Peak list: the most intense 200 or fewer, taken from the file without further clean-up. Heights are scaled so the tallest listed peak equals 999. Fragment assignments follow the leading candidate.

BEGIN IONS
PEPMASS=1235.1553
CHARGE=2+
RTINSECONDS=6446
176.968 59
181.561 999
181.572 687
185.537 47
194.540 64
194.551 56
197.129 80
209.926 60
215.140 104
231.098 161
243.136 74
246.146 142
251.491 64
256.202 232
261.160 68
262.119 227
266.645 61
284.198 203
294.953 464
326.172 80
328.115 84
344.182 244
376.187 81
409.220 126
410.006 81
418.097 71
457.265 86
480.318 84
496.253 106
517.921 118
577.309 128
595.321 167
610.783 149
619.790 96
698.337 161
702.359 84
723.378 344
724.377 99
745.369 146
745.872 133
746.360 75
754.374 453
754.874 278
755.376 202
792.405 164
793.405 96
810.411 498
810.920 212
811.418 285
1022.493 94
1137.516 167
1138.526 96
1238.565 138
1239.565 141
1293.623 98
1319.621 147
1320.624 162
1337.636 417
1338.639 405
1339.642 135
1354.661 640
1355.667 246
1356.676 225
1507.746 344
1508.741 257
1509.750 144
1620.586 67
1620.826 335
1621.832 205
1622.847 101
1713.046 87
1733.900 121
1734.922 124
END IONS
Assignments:
246.146 y2
215.140 b2
409.220 b4
496.253 b5
595.321 b6
723.378 b7
810.411 b8
1022.493 b10
1137.516 b11
1238.565 b12
619.790 b12++
1337.636 b13
1507.746 b14
754.374 b14++
1620.826 b15
1733.900 b16
376.187 y3-NH3
197.129 b2-H2O
577.309 b6-H2O
792.405 b8-H2O
610.783 b12-H2O++
1319.621 b13-H2O
745.369 b14-H2O++
231.098 internal TE
243.136 internal EL
256.202 internal K(ac)I-CO
261.160 internal LF
262.119 internal FN
284.198 internal K(ac)I
326.172 internal LTE-H2O
328.115 internal PDD
344.182 internal LTE
457.265 internal ILTE
698.337 internal PDDTVK(ac)
724.377 b7 iso1
745.872 b14-H2O++ iso1
754.874 b14++ iso1
755.376 b14++ iso2
793.405 b8-H2O iso1
811.418 b8 iso1
1138.526 b11 iso1
1239.565 b12 iso1
1320.624 b13-H2O iso1
1338.639 b13 iso1
1339.642 b13 iso2
1508.741 b14 iso1
1509.750 b14 iso2
1621.832 b15 iso1
1622.847 b15 iso2
Candidates, best first: {"TIGHSVQSPDDTVK(ac)ILTELFNL": 0.99}
Error: +6.5 ppm
Matched intensity: 65%
Bond coverage: 14 of 21
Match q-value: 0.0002
Protein match: Phosphomannomutase (SEC53, P07283)
Residues: 233-254
Residues the ladder does not order: T1-I2, G3-H4, P9-D10, T17-F20, N21-L22

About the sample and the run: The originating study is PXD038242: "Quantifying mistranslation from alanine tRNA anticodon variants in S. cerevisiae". Species of origin: Saccharomyces cerevisiae. Experimental condition: material: cells; medium: medium lacking leucine and uracil. Proteins were proteolysed with trypsin. Acquired on Orbitrap Eclipse with HCD.